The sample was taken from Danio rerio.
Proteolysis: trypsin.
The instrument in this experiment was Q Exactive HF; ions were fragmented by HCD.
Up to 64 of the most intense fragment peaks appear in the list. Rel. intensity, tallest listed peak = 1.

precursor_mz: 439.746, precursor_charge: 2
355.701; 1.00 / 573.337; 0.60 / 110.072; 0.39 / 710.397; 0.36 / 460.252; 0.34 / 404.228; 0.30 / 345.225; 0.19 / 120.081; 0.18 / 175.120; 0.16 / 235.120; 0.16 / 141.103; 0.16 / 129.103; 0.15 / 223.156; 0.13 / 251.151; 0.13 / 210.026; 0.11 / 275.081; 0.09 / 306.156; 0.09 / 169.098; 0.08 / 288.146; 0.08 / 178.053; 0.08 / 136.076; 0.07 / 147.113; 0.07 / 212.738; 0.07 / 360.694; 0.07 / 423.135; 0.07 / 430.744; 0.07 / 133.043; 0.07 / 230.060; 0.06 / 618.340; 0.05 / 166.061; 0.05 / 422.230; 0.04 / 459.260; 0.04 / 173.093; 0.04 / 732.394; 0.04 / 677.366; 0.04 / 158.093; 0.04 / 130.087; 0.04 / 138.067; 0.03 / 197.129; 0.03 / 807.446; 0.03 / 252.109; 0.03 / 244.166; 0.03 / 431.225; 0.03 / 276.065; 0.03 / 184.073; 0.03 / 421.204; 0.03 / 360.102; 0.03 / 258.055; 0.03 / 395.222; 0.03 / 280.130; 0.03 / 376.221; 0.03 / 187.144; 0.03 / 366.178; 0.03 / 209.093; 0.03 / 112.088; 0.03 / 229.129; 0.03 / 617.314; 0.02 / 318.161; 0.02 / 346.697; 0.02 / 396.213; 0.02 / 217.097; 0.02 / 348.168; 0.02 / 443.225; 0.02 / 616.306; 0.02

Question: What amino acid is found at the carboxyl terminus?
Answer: Arginine [R].

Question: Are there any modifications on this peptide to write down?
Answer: The answer is no.

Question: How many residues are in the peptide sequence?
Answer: Its length is 8 residues.

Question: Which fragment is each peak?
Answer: 175.120 is y1, 345.225 is y3, 460.252 is y4, 573.337 is y5, 710.397 is y6, 355.701 is y6++, 807.446 is y7, 404.228 is y7++, 169.098 is b2, 306.156 is b3, 158.093 is y1-NH3, 229.129 is y2-NH3, 443.225 is y4-NH3, 346.697 is y6-H2O++, 395.222 is y7-H2O++, 288.146 is b3-H2O, 141.103 is a2, 430.744 is precursor-H2O++, 223.156 is internal-HL-CO, 235.120 is internal-PH, 251.151 is internal-HL, 366.178 is internal-HLD, 110.072 is imm H, 112.088 is imm R-NH3

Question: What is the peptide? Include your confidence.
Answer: APHLDVAR (99%)

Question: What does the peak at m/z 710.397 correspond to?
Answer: m/z 710.397 is y6: the last 6 residues (HLDVAR), charge 1+.

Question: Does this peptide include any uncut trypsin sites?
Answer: The peptide contains none.

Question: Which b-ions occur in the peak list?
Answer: b2 and b3.